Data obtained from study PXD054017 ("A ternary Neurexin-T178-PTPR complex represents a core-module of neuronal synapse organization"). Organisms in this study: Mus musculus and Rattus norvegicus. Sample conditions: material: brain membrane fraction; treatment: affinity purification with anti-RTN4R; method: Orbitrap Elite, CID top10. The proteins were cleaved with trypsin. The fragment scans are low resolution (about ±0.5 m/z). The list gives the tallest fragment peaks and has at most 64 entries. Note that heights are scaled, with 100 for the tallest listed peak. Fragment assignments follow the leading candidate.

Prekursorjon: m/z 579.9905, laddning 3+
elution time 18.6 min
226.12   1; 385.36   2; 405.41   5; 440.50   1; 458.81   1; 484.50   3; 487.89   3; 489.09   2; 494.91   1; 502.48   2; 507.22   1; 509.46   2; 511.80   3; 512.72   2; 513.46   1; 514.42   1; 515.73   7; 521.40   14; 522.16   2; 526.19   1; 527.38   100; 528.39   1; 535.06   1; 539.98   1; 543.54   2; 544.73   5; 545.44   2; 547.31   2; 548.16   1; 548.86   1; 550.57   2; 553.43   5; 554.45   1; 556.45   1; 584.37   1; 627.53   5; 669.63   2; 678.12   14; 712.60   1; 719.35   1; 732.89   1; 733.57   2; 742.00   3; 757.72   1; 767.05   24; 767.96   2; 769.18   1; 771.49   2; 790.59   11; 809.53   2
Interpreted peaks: 405.41 [y7^2], 627.53 [y11^2], 678.12 [y12^2], 742.00 [y13^2], 790.59 [y14^2], 527.38 [y14^3], 521.40 [y14-H2O^3]
Possible sequences:
  ASPQTTK[+57.0215]ASPQAKPLR, more likely than not, 65%
Observed mass: 1736.950 Da